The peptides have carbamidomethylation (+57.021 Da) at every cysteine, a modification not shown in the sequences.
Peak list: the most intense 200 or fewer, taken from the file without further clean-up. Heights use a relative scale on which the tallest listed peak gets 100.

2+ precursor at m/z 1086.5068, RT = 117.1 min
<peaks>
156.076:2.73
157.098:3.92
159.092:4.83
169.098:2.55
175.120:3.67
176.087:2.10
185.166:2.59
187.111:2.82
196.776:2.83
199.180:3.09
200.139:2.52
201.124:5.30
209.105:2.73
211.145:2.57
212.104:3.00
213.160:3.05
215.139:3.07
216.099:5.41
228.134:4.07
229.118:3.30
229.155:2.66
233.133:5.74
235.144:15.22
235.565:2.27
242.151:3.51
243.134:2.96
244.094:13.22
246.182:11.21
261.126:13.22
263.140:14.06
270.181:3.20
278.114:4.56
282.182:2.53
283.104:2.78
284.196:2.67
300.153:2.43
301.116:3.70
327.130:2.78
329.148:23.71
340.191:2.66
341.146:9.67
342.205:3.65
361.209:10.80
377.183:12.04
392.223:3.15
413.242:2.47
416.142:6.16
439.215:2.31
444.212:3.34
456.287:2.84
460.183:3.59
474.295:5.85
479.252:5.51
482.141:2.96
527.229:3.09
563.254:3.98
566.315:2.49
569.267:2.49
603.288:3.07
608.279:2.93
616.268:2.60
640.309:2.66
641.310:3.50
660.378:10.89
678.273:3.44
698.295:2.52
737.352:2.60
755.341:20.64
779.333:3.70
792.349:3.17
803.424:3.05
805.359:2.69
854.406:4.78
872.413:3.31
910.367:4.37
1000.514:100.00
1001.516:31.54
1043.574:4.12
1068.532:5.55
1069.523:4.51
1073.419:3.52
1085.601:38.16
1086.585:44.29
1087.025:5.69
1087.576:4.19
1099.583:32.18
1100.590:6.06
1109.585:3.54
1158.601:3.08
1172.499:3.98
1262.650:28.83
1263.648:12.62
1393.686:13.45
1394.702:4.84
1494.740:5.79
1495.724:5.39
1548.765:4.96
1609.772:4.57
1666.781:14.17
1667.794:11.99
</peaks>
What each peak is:
246.18: y2 +VK
361.21: y3 +D
474.30: y4 +L
660.38: y5 +W
1000.51: y8 +PNE
1099.58: y9 +V
1262.65: y10 +Y
1393.69: y11 +M
1494.74: y12 +T
1609.77: y13 +D
1666.78: y14 +G
263.14: b2 +VY
377.18: b3 +N
563.25: b5 +EG
678.27: b6 +D
779.33: b7 +T
910.37: b8 +M
1073.42: b9 +Y
1172.50: b10 +V
229.16: y2-NH3
456.29: y4-H2O
235.14: a2
201.12: internal-LD-CO
212.10: internal-PN
216.10: internal-NE-CO
229.12: internal-LD
244.09: internal-NE
278.11: internal-YN
283.10: internal-NEG-H2O
301.12: internal-NEG
341.15: internal-PNE
416.14: internal-NEGD
527.23: internal-PNEW
640.31: internal-PNEWL
755.34: internal-PNEWLD
159.09: imm. W
1001.52: y8 isotope
1100.59: y9 isotope
1263.65: y10 isotope
1394.70: y11 isotope
1667.79: y14 isotope
Sequences that fit:
- VYNEGDTMYVPNEWLDVK - 99%
Modified residues: none
Molecular formula: C98H142N22O32S
Bond coverage: 13 of 17
Neutral mass: 2170.999 Da

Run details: Species: Nematostella vectensis. Recorded for this sample: material: whole polyps (3 females pooled); strain: North Carolina population; treatment: control (20 °C, normal conditions). Protease: trypsin. Fragmentation was carried out by HCD, with Q Exactive as the instrument.